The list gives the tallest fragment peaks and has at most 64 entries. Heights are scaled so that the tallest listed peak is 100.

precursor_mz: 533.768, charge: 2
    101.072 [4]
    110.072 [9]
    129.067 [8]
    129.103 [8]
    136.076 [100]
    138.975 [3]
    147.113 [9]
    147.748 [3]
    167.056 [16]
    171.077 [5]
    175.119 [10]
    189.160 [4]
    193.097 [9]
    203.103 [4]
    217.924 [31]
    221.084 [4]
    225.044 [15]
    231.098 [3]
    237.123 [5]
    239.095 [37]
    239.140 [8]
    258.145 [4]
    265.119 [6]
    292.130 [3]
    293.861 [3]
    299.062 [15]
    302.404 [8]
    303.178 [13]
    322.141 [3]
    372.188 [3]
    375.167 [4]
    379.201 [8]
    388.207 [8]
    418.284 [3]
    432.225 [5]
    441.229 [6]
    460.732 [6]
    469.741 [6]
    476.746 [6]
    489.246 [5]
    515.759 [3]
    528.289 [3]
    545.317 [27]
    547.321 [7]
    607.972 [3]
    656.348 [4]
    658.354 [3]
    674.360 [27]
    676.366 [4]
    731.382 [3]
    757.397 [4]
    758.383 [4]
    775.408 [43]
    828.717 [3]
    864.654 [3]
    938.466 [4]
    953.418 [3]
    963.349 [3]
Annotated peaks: 101.072 -> a2, 129.067 -> b2, 136.076 -> immonium Y, 175.119 -> y1, 203.103 -> internal-TE-CO, 231.098 -> internal-TE, 237.123 -> internal-YT-CO, 265.119 -> internal-YT, 292.130 -> b3, 303.178 -> y2, 322.141 -> internal-GYT, 372.188 -> internal-EK(gg), 375.167 -> b4-H2O, 379.201 -> y5-H2O++, 388.207 -> y5++, 460.732 -> y6-H2O++, 469.741 -> y6++, 489.246 -> y7-H2O++, 528.289 -> y3-NH3, 545.317 -> y3, 656.348 -> y4-H2O, 674.360 -> y4, 757.397 -> y5-H2O, 758.383 -> y5-NH3, 775.408 -> y5, 938.466 -> y6
Potential peptides:
#1 AGYTEK(gg)QR (confidence 99%)
Theoretical neutral mass: 1065.5203 Da
Intensity explained: 56%
Protein match: Ephrin type-A receptor 2 (EPHA2, P29317)
Location: 650-657
Protein's organism: Homo sapiens

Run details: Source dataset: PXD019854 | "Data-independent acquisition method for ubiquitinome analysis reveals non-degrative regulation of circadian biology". Species sampled: Homo sapiens. Conditions of this sample: strain: U2OS; material: cells; treatment: MG132 (proteasome inhibitor); dose: 10 µM; time: 4 h; medium: DMEM with 10% fetal bovine serum; extract: diGly (K-ε-GG) antibody enrichment; fraction: pool P1. Cleaved with trypsin. These are HCD spectra acquired on Q Exactive.